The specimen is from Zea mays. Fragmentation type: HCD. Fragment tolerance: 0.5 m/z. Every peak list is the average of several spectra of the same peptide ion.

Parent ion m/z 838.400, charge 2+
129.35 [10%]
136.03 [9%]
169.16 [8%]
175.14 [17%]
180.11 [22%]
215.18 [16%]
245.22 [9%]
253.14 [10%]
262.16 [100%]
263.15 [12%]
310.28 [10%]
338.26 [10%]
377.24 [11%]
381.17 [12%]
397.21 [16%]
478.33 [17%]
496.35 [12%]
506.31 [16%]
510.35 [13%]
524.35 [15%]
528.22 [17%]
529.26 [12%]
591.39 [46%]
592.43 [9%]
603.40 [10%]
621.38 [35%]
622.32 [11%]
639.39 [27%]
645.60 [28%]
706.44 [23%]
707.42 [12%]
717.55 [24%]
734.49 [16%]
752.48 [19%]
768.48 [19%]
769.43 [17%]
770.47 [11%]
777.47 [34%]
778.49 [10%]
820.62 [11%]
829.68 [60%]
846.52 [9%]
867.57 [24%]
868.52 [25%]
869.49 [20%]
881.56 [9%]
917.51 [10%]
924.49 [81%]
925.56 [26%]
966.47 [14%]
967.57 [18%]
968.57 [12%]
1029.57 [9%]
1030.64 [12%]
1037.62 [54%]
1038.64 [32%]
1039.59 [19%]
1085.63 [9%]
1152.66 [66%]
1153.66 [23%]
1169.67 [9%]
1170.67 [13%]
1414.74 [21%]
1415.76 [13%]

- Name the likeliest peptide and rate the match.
  ELSGHDIFADTLDSR
P(correct): 99%
Not ruled out: none

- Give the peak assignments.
  175.14: y1
262.16: y2
377.24: y3
591.39: y5
706.44: y6
777.47: y7
924.49: y8
1037.62: y9
1152.66: y10
645.60: y11²⁺
717.55: y13²⁺
524.35: b5
639.39: b6
752.48: b7
1085.63: b10
1414.74: b13
245.22: y2-NH3
506.31: b5-H2O
621.38: b6-H2O
734.49: b7-H2O
881.56: b8-H2O
215.18: a2
496.35: a5
829.68: parent-H2O²⁺
592.43: y5 13C
622.32: b6-H2O 13C
707.42: y6 13C
778.49: y7 13C
925.56: y8 13C
1038.64: y9 13C
1153.66: y10 13C

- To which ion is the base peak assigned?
  m/z: 262.16 | Ion: y2 | Description: the last 2 residues (SR), charge 1+